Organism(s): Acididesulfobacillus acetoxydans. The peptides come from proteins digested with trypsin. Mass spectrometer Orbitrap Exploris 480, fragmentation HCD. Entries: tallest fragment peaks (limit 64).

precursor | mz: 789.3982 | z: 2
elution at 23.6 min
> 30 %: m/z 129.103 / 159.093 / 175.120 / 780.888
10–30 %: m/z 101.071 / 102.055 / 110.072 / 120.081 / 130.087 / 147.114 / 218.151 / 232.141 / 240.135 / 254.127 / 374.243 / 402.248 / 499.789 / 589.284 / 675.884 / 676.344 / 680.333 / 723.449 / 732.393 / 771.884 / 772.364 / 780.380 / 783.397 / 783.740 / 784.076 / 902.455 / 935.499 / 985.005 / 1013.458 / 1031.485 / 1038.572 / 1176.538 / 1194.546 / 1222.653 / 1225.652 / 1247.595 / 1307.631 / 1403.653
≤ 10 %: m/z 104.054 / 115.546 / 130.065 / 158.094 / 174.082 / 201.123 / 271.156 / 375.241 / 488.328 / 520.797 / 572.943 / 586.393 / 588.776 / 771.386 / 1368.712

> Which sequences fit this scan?
- NRLYEGWQEAVGR: almost certain, 99%

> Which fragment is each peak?
780.888 -> precursor-NH3 2+; 175.120 -> y1; 159.093 -> W immonium; 902.455 -> y8; 1176.538 -> b9; 1307.631 -> y11; 676.344 -> b5; 780.380 -> precursor-H2O 2+; 254.127 -> b2-NH3; 232.141 -> y2; 101.071 -> Q immonium; 1247.595 -> b10; 402.248 -> y4; 1031.485 -> y9; 102.055 -> E immonium; 1194.546 -> y10; 1403.653 -> b12; 588.776 -> b9 2+; 158.094 -> y1-NH3; 271.156 -> b2

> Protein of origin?
Glycerol kinase (glpK, A0A8S0WKX7), residues 479 to 491.

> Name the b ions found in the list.
b2, b5, b9, b10 and b12.

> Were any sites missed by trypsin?
1 (after R2).